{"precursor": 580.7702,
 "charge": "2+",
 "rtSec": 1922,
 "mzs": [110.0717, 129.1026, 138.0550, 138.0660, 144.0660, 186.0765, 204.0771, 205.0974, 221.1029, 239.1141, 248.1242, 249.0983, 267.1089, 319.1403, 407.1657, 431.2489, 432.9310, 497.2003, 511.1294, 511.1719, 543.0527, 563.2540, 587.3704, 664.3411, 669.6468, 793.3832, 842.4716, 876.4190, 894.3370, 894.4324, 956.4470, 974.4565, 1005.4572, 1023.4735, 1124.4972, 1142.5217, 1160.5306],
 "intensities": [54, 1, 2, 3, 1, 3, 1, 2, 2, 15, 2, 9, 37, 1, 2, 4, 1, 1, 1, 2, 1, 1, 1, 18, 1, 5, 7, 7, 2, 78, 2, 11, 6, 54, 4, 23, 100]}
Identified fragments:
  205.10 y1 +W
  664.34 y5
  793.38 y6 +E
  894.43 y7 +T
  1023.47 y8 +E
  267.11 b2 +HE
  497.20 b4 +TE
  956.45 b8
  876.42 y7-H2O
  1005.46 y8-H2O
  239.11 a2
  1160.53 prec
  110.07 immonium H
Best match: HETETRTTW
Confidence in the match: 0.99
Runners-up: none
Modified residues: none; Mass error: +0.0 ppm; Bonds covered: 5 of 8; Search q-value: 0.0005; From protein: Mucin-16 (MUC16, Q8WXI7); Residues: 10675-10683; Species: Homo sapiens; Observed mass: 1159.526 Da; Order not shown by the fragments: T5-T8

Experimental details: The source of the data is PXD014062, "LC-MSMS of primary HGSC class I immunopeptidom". Sample organism: Homo sapiens. Sample details: material: ovarian tumor tissue; clinical group: high-grade serous ovarian carcinoma; extract: MHC class I immunoprecipitated peptides (W6/32). Sample preparation did not include digestion with a protease. Measurements were performed with Q Exactive HF as the instrument.